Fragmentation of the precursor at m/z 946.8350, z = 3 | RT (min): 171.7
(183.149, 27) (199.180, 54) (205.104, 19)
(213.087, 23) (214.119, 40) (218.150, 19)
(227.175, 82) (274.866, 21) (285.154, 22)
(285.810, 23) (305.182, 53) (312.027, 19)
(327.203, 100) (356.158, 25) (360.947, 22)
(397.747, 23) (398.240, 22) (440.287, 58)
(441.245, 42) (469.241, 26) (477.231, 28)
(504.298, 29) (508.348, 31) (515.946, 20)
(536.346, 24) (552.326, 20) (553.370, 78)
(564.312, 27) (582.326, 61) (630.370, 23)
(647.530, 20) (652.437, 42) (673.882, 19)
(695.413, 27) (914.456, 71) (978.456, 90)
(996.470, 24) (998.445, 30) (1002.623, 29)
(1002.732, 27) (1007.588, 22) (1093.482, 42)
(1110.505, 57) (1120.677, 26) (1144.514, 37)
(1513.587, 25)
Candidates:
- LLVNLVPSNGLLIVNADDPNSM[Oxidation]EVSAK 90%
PTMs: oxidation on M22 | Monoisotopic mass: 2837.4845 Da | Intensity explained: 58% | Backbone bonds with an ion: 10 of 26 | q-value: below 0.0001 | Species: Chlorobaculum tepidum | Order taken from the database: V3-N4, P7-G10, L12-D17, P19-V24, A26-K27
Peak annotations: 199.180: a2, 218.150: y2, 227.175: b2, 285.154: NGL internal, 305.182: y3, 327.203: LVN internal, 356.158: PSNG internal, 398.240: NGLL internal, 440.287: b4, 469.241: PSNGL internal, 536.346: b5-NH3, 553.370: b5, 582.326: PSNGLL internal, 652.437: b6, 914.456: y9-CH4SO, 978.456: y9, 1007.588: b10, 1093.482: y10, 1120.677: b11, 1144.514: y11-CH4SO
Probably mixed in: KLYDFVDDNPLVEM[Oxidation]FGSDYVNDTK, charge 3, m/z 947.44; its peaks: 477.231: y4, 996.470: b8, 998.445: y9, 1110.505: b9

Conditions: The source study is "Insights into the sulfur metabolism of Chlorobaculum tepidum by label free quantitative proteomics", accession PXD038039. The sample analysed here came from Chlorobaculum tepidum TLS. The sample: material: whole cell lysate; time: 40 hours post incubation. The sample was digested using trypsin. Fragmented using HCD.